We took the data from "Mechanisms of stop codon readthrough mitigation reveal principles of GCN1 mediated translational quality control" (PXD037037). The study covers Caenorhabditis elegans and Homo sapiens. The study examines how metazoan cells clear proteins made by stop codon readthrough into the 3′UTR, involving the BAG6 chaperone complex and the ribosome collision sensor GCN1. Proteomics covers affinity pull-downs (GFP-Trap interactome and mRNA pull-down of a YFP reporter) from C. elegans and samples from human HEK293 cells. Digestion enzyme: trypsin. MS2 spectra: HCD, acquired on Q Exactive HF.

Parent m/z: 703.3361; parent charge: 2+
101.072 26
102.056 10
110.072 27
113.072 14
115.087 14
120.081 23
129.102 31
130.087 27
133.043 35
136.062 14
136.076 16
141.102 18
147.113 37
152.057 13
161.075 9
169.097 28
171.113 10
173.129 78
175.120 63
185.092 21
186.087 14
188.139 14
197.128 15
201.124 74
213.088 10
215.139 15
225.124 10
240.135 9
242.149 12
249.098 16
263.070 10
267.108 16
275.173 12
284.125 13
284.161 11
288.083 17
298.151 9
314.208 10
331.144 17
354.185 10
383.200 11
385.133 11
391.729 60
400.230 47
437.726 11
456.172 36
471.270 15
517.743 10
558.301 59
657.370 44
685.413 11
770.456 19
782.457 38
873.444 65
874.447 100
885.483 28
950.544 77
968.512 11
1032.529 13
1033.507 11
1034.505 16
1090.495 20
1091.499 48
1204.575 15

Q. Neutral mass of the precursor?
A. Take the m/z, subtract 1.00728, multiply what remains by 2, and you get 1404.658 Da.

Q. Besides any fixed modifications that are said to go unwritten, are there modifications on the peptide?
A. Yes, the peptide carries oxidation on M6.

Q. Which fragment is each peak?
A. 161.075: a2, 175.120: y1, 400.230: y4, 471.270: y5, 558.301: y6, 657.370: y7, 770.456: y8, 885.483: y9, 1032.529: y10

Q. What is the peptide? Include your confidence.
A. GMGGAM[+15.9949]DLVSAPGAR
Reliability: 99%

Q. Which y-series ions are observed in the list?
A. y1, y4, y5, y6, y7, y8, y9 and y10.

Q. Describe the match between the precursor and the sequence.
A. m/z (calc) = 703.3318; error = +6.2 ppm.

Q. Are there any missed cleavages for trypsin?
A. Zero missed sites.

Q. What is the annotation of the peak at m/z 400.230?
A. m/z 400.230 is due to y4, that is, the last 4 residues (PGAR), charge 1+.